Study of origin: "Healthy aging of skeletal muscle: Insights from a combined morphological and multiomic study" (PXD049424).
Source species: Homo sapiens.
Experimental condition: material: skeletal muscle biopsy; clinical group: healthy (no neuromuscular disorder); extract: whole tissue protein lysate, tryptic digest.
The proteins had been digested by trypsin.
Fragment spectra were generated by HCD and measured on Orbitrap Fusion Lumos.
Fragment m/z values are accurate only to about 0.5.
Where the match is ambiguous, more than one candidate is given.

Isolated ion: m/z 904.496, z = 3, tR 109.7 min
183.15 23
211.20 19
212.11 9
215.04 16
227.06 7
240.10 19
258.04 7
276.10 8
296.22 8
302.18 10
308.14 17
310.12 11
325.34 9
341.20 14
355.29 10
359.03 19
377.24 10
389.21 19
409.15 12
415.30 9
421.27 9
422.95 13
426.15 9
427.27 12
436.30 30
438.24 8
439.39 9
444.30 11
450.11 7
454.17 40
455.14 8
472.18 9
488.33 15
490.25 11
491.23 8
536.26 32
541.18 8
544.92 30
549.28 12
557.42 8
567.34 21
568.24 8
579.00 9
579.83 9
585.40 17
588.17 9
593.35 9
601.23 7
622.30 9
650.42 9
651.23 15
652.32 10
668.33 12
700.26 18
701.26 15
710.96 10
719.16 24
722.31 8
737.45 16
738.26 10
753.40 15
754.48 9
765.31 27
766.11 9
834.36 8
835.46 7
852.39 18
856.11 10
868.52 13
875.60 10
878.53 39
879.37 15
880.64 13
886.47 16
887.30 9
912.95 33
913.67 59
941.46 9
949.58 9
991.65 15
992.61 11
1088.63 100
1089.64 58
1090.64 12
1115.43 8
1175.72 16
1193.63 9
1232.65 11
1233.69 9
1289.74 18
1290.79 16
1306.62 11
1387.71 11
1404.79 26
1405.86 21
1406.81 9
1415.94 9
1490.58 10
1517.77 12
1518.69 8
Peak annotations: 488.33: y4+, 444.30: y8++, 1088.63: y10+ +SN, 544.92: y10++, 601.23: y11++ +I, 651.23: y12++ +V, 700.26: y13++ +V, 1306.62: y24++, 341.20: b3+ +VKL, 856.11: b16++, 912.95: b17++ +N, 211.20: b2-NH3+, 737.45: b6-H2O+, 941.46: b18++ or y18-H2O++, 738.26: b6-H2O+ isotope, 1089.64: y10+ isotope
Top hit: VKLEERGVAENSVVISNGDINLSLR - more likely than not
Observed mass: 2710.466 Da